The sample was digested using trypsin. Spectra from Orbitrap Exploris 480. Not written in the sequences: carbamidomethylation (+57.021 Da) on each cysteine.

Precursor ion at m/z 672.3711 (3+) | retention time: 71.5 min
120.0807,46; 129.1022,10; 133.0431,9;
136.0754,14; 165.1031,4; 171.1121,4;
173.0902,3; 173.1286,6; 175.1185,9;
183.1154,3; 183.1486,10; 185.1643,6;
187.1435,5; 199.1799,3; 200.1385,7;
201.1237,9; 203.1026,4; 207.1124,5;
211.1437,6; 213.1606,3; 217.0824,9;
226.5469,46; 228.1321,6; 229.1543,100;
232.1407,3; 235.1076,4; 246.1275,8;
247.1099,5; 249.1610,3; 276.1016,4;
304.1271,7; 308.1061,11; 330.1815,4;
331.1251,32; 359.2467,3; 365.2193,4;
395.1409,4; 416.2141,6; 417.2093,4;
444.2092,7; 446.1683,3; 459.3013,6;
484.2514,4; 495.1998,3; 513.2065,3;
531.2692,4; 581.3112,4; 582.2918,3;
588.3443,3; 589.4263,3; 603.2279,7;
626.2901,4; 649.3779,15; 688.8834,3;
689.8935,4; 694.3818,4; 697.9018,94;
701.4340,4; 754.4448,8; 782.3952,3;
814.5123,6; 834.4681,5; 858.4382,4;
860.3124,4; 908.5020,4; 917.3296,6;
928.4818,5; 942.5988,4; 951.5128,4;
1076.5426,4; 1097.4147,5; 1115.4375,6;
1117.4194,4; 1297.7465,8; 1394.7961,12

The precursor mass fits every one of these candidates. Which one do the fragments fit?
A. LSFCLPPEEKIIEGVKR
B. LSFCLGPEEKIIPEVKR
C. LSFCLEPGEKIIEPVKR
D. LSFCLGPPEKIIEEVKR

Candidate A, LSFCLPPEEKIIEGVKR. The b and y ions that match come to 14 for A, 8 for B, 8 for C and 7 for D.

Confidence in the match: 0.99
Labelled peaks:
697.9018 → y12(2+)
120.0807 → immonium F
649.3779 → y11(2+)
1394.7961 → y12
133.0431 → immonium C(cam)
201.1237 → b2
175.1185 → y1
1297.7465 → y11
754.4448 → y13(2+)
814.5123 → y7
173.1286 → a2
459.3013 → y4
834.4681 → y14(2+)
942.5988 → y8
701.4340 → y6
395.1409 → internal SFC
330.1815 → b3-H2O
951.5128 → y16(2+)
588.3443 → y5
183.1154 → b2-H2O